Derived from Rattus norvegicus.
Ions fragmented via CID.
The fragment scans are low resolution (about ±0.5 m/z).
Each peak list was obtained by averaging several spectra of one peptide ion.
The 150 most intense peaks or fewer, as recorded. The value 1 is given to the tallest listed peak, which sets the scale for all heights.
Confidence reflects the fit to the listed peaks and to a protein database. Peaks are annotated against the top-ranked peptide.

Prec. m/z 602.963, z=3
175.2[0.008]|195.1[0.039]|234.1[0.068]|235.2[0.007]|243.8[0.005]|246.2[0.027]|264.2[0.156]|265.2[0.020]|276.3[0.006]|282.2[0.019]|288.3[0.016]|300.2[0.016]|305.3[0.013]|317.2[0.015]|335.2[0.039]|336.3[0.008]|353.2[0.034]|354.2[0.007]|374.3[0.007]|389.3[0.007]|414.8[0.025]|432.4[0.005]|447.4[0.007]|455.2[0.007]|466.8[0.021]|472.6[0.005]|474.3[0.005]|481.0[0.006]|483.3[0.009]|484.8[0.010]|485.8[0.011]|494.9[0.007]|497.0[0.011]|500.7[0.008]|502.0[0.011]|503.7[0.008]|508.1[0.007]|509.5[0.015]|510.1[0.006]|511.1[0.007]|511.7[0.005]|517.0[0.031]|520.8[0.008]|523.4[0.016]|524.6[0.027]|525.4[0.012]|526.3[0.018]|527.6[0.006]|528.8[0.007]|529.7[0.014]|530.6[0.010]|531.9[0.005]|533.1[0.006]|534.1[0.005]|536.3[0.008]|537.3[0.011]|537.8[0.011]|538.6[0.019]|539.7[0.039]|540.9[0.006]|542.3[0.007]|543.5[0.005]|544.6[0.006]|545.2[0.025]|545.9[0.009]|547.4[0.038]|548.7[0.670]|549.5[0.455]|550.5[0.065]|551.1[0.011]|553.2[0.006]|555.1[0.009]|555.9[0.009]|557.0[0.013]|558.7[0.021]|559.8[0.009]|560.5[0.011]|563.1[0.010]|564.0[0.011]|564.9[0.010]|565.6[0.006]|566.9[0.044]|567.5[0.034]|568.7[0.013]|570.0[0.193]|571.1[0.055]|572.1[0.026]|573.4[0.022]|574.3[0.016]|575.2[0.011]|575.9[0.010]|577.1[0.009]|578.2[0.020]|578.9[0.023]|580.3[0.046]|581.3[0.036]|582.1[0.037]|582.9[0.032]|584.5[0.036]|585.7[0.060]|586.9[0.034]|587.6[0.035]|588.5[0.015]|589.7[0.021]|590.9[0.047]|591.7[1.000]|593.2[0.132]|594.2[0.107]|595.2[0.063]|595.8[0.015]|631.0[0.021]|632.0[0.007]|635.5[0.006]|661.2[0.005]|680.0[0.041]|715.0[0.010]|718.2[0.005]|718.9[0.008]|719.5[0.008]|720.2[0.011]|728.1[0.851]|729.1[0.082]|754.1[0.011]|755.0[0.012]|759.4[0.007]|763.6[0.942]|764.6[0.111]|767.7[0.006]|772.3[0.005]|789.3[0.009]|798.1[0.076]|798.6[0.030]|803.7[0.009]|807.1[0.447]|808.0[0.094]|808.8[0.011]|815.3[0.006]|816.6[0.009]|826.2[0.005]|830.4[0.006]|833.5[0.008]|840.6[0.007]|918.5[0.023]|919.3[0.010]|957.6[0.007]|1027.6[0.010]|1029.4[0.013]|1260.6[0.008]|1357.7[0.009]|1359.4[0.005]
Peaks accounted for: 246.2 y2; 631.0 y13^2+; 728.1 y15^2+; 763.6 y16^2+; 807.1 y17^2+; 195.1 b2; 353.2 b4; 547.4 b6; 593.2 y12-H2O^2+; 264.2 b3-H2O; 335.2 b4-H2O; 580.3 b13-H2O^2+; 354.2 b4 isotope
Proposed sequence: GHSAPPGGPGPHQQQAGAR
P(correct): 0.99
Other contenders: n/a
Modifications: none
Molecular formula: C75H115N29O24
Theoretical neutral mass: 1805.8670 Da
Intensity explained: 37%